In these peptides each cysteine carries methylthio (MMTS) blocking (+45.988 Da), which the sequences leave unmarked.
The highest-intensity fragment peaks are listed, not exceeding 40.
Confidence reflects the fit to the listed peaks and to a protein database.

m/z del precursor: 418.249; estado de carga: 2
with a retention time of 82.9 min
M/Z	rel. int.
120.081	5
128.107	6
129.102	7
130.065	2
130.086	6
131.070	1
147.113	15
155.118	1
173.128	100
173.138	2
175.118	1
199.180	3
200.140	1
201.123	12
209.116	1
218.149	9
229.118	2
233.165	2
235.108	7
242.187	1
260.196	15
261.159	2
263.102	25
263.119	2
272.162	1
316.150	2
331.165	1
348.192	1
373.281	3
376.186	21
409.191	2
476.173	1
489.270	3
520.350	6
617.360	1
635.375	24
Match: SIDIFLK
Assignment confidence: likely, 80%
Other contenders: something else, unlikely, 20%
Fragment annotation:
immonium F 120.081
y1-H2O+ 129.102
y1-NH3+ 130.086
y1+ 147.113
a2+ 173.128
b2+ 201.123
internal-ID 229.118
internal-IF-CO 233.165
y2-H2O+ 242.187
y2+ 260.196
internal-IF 261.159
b3+ 316.150
internal-DIF 376.186
internal-IDIF 489.270
y4+ 520.350
y5-H2O+ 617.360
y5+ 635.375

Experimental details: The specimen is from Marchantia polymorpha. The protease used was trypsin. The instrument in this experiment was Orbitrap Exploris 480; ions were fragmented by HCD.